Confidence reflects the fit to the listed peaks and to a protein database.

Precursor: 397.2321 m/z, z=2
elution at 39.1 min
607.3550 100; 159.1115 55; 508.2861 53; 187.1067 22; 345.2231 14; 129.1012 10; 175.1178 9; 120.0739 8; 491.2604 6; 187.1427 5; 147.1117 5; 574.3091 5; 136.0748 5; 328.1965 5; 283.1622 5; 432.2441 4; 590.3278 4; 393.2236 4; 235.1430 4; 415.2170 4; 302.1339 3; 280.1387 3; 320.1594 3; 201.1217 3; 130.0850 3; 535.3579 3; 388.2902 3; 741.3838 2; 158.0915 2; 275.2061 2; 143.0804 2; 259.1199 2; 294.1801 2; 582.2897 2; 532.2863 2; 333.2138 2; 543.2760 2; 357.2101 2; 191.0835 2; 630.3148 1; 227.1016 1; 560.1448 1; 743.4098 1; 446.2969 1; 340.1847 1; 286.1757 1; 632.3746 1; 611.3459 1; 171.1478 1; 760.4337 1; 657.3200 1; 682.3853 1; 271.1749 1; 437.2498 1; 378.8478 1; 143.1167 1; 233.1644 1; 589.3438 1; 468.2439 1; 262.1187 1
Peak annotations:
y1	175.1178
y3	345.2231
y4	508.2861
y5	607.3550
b2	187.1067
b3	286.1757
y1-NH3	158.0915
y2-NH3	271.1749
y3-NH3	328.1965
y4-NH3	491.2604
y5-NH3	590.3278
a2	159.1115
int(VYG)	320.1594
immonium Y	136.0748
Peptide matches:
1) SVVYGLR - highly likely, 95%
Formula: C36H60N10O10 | Calculated mass: 792.4494 Da | Precursor error: +0.3 ppm | Matched intensity: 71% | Cleavages seen: 4 of 6 | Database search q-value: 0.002 | Protein match: Osteopontin (SPP1, P10451) | Position in protein: 162-168 | Cleavage: one end was not made by the enzyme

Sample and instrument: Sample from Homo sapiens. The proteins underwent trypsin digestion. The measurements were made on Orbitrap Fusion.